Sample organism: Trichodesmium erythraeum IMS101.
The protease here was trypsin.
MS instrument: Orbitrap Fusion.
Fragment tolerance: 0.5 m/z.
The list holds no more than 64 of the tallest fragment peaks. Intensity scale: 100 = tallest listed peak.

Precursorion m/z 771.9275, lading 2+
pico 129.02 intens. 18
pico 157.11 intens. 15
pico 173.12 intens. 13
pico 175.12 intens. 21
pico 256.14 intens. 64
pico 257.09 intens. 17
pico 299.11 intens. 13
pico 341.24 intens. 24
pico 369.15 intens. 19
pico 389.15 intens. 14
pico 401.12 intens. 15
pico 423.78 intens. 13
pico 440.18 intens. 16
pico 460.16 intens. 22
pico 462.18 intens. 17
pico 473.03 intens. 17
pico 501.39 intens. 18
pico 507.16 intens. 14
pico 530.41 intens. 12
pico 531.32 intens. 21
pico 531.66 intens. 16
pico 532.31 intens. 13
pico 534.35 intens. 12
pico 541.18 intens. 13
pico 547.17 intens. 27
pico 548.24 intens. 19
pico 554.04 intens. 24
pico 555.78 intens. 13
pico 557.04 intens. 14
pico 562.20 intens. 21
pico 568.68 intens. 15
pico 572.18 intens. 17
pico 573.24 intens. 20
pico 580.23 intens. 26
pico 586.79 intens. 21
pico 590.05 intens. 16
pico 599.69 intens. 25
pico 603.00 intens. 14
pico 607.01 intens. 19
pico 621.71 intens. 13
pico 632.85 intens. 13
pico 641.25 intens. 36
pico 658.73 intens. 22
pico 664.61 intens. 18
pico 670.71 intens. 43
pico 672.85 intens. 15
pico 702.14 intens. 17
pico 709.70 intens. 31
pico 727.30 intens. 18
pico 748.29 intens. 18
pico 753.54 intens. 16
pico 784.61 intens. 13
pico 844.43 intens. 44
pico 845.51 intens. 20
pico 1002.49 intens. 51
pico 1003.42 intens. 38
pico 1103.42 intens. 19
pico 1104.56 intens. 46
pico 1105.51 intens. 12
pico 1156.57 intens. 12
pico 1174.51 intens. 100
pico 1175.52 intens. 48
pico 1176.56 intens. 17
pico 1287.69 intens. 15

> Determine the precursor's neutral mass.
Take the m/z, subtract 1.00728, multiply what remains by 2, and you get 1541.840 Da.

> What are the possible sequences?
- GVVIATGTPSELKDR, probability 99%

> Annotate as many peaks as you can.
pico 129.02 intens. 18 [a2+]
pico 157.11 intens. 15 [b2+]
pico 173.12 intens. 13 [none]
pico 175.12 intens. 21 [y1+]
pico 256.14 intens. 64 [b3+]
pico 257.09 intens. 17 [none]
pico 299.11 intens. 13 [none]
pico 341.24 intens. 24 [a4+]
pico 369.15 intens. 19 [b4+]
pico 389.15 intens. 14 [none]
pico 401.12 intens. 15 [none]
pico 423.78 intens. 13 [none]
pico 440.18 intens. 16 [b5+]
pico 460.16 intens. 22 [none]
pico 462.18 intens. 17 [none]
pico 473.03 intens. 17 [none]
pico 501.39 intens. 18 [none]
pico 507.16 intens. 14 [none]
pico 530.41 intens. 12 [none]
pico 531.32 intens. 21 [y4+]
pico 531.66 intens. 16 [none]
pico 532.31 intens. 13 [none]
pico 534.35 intens. 12 [none]
pico 541.18 intens. 13 [b6+]
pico 547.17 intens. 27 [none]
pico 548.24 intens. 19 [none]
pico 554.04 intens. 24 [none]
pico 555.78 intens. 13 [none]
pico 557.04 intens. 14 [none]
pico 562.20 intens. 21 [none]
pico 568.68 intens. 15 [none]
pico 572.18 intens. 17 [none]
pico 573.24 intens. 20 [none]
pico 580.23 intens. 26 [b7-H2O+]
pico 586.79 intens. 21 [none]
pico 590.05 intens. 16 [none]
pico 599.69 intens. 25 [none]
pico 603.00 intens. 14 [none]
pico 607.01 intens. 19 [none]
pico 621.71 intens. 13 [none]
pico 632.85 intens. 13 [none]
pico 641.25 intens. 36 [none]
pico 658.73 intens. 22 [none]
pico 664.61 intens. 18 [none]
pico 670.71 intens. 43 [none]
pico 672.85 intens. 15 [none]
pico 702.14 intens. 17 [none]
pico 709.70 intens. 31 [none]
pico 727.30 intens. 18 [none]
pico 748.29 intens. 18 [none]
pico 753.54 intens. 16 [none]
pico 784.61 intens. 13 [none]
pico 844.43 intens. 44 [y7+]
pico 845.51 intens. 20 [y7+ isotope]
pico 1002.49 intens. 51 [y9+]
pico 1003.42 intens. 38 [y9+ isotope]
pico 1103.42 intens. 19 [y10+]
pico 1104.56 intens. 46 [none]
pico 1105.51 intens. 12 [none]
pico 1156.57 intens. 12 [y11-H2O+]
pico 1174.51 intens. 100 [y11+]
pico 1175.52 intens. 48 [y11+ isotope]
pico 1176.56 intens. 17 [none]
pico 1287.69 intens. 15 [y12+]

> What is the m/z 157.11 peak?
The m/z 157.11 peak is b2+, meaning the first 2 residues (GV), charge 1+.